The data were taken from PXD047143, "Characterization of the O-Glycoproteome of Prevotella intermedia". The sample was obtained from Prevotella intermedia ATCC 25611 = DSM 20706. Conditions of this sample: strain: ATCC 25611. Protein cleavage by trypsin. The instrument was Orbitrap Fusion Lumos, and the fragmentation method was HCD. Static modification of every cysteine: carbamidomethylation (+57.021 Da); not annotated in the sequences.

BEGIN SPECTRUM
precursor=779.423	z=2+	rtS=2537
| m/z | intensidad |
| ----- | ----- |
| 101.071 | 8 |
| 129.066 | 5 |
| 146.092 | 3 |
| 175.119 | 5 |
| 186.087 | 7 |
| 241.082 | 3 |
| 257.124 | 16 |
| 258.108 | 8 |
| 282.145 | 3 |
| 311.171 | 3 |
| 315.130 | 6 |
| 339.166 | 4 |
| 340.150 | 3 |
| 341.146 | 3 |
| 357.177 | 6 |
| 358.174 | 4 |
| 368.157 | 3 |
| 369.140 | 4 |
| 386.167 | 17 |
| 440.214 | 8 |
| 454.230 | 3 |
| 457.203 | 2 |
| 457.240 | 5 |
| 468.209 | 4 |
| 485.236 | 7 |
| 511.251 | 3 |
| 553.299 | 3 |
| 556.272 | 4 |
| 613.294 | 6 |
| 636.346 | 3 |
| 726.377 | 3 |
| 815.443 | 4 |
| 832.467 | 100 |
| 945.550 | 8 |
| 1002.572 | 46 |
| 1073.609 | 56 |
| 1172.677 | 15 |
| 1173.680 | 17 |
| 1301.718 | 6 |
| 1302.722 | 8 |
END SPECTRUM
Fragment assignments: 175.119 -> y(1) +R; 636.346 -> y(5); 832.467 -> y(7) +PV; 945.550 -> y(8) +I; 1002.572 -> y(9) +G; 1073.609 -> y(10) +A; 1172.677 -> y(11) +V; 1301.718 -> y(12) +E; 129.066 -> b(2) +AG; 257.124 -> b(3) +Q; 386.167 -> b(4) +E; 485.236 -> b(5) +V; 556.272 -> b(6) +A; 613.294 -> b(7) +G; 726.377 -> b(8) +I; 815.443 -> y(7)-NH3; 368.157 -> b(4)-H2O; 369.140 -> b(4)-NH3; 468.209 -> b(5)-NH3; 101.071 -> a(2); 358.174 -> a(4); 457.240 -> a(5); 186.087 -> internal-GQ; 258.108 -> internal-QE; 315.130 -> internal-GQE; 339.166 -> internal-QEV-H2O; 357.177 -> internal-QEV; 1173.680 -> y(11) M+1; 1302.722 -> y(12) M+1
Candidate peptides:
1) AGQEVAGIPVFNTVR, almost certain
Mods: none | Theoretical neutral mass: 1556.8311 Da | Share of listed intensity explained: 91% | Protein: Succinate--CoA ligase [ADP-forming] subunit alpha (sucD, A0A0H5B3L8) | Residues: 44-58 | Organism: Prevotella intermedia | Observed mass: 1556.831 Da | Stretches of unproven order: A1-G2, P9-V10, F11-V14